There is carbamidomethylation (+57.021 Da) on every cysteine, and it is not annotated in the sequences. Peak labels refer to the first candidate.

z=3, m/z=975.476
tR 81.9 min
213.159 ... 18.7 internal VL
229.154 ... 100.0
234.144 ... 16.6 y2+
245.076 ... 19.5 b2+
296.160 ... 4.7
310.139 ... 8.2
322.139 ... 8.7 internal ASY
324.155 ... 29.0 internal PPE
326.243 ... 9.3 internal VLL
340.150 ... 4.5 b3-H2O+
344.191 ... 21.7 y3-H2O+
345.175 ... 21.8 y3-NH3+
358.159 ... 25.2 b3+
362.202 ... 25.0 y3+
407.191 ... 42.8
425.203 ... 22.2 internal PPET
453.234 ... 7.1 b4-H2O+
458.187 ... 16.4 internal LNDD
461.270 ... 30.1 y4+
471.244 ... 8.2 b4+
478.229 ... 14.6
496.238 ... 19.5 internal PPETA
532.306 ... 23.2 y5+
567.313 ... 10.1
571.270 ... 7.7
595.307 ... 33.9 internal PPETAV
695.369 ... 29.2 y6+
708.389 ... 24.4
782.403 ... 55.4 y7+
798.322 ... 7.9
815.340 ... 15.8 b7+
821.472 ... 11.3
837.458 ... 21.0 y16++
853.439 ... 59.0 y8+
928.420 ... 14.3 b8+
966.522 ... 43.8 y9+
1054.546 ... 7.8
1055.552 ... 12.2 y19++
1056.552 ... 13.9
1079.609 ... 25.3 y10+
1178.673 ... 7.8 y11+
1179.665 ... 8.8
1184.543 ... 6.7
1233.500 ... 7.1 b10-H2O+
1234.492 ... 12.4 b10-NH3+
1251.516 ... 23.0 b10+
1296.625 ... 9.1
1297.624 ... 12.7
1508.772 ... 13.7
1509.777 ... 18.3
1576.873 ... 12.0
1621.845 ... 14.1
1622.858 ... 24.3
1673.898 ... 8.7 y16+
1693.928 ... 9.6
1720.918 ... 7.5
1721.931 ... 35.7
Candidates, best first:
* EDILNDDIYCPPETAVLLASYAVQSK (99%)
Modified residues: only the fixed ones | Theoretical neutral mass: 2923.4161 Da | Matched intensity: 62% | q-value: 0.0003 | Protein: Moesin (MSN, Q2HJ49) | Species: Bos taurus | Precursor neutral mass: 2923.406 Da | Stretches of unproven order: E1-D2, N5-D7, Y9-C10, P11-A15, S25-K26

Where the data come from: Origin (species): Bos taurus. Sample details: strain: TBL20 (BL20 infected with Theileria annulata Hissar); material: extracellular vesicles from culture supernatant; treatment: Theileria annulata infection; time: 12 hours conditioning; medium: RPMI with 20% EV-depleted fetal calf serum; extract: ultracentrifugation EV pellet, tryptic digest. The digestion used trypsin. The spectra were recorded on Q Exactive.